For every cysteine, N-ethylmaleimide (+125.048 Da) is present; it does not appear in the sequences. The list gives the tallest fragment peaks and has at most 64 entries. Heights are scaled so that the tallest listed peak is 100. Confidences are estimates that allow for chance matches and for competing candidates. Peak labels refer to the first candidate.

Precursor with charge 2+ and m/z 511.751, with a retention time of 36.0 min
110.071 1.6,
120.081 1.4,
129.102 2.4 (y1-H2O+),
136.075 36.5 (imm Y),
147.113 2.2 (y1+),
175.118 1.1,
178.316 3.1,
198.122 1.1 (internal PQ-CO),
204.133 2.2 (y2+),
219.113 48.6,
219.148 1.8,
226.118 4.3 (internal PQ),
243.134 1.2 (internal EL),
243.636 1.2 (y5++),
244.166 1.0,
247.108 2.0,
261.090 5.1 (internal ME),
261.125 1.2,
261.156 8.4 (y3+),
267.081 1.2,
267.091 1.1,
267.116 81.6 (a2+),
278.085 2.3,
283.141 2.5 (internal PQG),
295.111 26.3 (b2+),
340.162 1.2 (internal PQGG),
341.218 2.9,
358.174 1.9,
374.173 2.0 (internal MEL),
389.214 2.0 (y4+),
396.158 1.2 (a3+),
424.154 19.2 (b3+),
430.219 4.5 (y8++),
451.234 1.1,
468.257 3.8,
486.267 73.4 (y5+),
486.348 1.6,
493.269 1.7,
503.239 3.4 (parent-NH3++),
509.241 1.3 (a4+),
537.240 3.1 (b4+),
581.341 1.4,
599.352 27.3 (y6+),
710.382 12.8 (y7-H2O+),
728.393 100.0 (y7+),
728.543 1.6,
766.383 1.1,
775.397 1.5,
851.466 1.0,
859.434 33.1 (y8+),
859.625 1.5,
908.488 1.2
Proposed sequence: YMELPQGGK
ID confidence: firm
Calculated mass: 1021.4903 Da
Bonds covered: 8 of 8
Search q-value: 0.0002
Neutral mass: 1021.487 Da
Residues whose order the peaks leave open: none

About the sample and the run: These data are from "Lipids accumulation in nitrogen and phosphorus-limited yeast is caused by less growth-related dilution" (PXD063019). Species in the dataset: Yarrowia lipolytica and Rhodotorula toruloides. Recorded for this sample: strain: IFO0880; material: cells; method: label-free data-dependent acquisition, Orbitrap Fusion Lumos. Enzyme: trypsin. MS/MS fragmentation: HCD.